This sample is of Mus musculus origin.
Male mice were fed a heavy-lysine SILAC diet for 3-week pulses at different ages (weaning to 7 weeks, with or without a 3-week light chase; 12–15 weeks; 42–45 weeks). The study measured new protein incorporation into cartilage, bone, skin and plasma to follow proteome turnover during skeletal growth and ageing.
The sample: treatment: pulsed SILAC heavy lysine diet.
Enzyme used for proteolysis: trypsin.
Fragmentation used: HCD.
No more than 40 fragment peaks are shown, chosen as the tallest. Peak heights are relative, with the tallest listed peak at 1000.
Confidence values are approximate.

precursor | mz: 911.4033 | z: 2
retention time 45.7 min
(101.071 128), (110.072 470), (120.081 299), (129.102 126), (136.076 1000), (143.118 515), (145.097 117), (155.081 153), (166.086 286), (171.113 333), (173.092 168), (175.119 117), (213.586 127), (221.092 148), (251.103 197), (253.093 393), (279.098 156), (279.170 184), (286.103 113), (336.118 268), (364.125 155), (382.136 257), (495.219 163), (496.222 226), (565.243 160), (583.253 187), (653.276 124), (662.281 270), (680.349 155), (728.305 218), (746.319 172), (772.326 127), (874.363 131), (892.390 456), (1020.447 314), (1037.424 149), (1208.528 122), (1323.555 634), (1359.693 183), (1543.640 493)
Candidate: ATNYNRGDQSTDYGIF [probable, 90%]
Modified residues: none
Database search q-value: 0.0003
Taxon: Mus musculus
Measured neutral mass: 1820.792 Da
Cleavage: one end was not made by the enzyme
Order not shown by the fragments: A1-T2, N3-D8, S10-T11, Y13-G14
Assigned peaks:
ion	m/z
imm Q	101.07
imm F	120.08
imm Y	136.08
int GI-28	143.12
a2	145.10
b2-18	155.08
y1	166.09
int GI	171.11
b2	173.09
int YG	221.09
int DY-28	251.10
int DY	279.10
y2	279.17
int DYG	336.12
b12-18^2	653.28
b12^2	662.28
b14^2	772.33
b8	892.39
b9	1020.45
b11	1208.53
b12	1323.56
b14	1543.64